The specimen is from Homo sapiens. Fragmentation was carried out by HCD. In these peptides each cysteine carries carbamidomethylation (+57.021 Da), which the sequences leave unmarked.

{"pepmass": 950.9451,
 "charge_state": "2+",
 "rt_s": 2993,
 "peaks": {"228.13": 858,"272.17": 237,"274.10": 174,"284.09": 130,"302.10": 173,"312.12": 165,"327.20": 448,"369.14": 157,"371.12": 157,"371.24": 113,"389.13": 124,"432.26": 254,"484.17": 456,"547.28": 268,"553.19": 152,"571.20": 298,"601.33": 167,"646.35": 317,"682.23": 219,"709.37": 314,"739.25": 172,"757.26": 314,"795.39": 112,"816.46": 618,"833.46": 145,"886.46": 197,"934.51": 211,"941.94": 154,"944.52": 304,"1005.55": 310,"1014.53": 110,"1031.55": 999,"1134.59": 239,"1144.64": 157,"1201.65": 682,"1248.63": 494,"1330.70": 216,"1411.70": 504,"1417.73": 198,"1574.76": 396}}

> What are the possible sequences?
1. [Gln->pyro-Glu]-QAEGDSEGLSQGLVDREK | 99%

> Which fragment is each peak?
274.10 -> int. SEG, 284.09 -> int. EGD-18, 302.10 -> int. EGD, 312.12 -> b3, 369.14 -> b4, 389.13 -> int. EGDS, 432.26 -> y3, 484.17 -> b5, 547.28 -> y4, 553.19 -> b6-18, 571.20 -> b6, 601.33 -> y11^2+, 646.35 -> y5, 682.23 -> b7-18, 709.37 -> y13^2+, 739.25 -> b8-18, 757.26 -> b8, 795.39 -> y15^2+, 816.46 -> y7, 941.94 -> prec-18^2+, 944.52 -> y8, 1014.53 -> y9-17, 1031.55 -> y9, 1144.64 -> y10, 1201.65 -> y11, 1330.70 -> y12, 1417.73 -> y13

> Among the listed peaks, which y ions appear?
y3, y4, y5, y7, y8, y9, y10, y11, y12, y13 and y15.

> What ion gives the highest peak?
m/z 1031.55 is assigned as y9, that is, the last 9 residues (SQGLVDREK), charge 1+.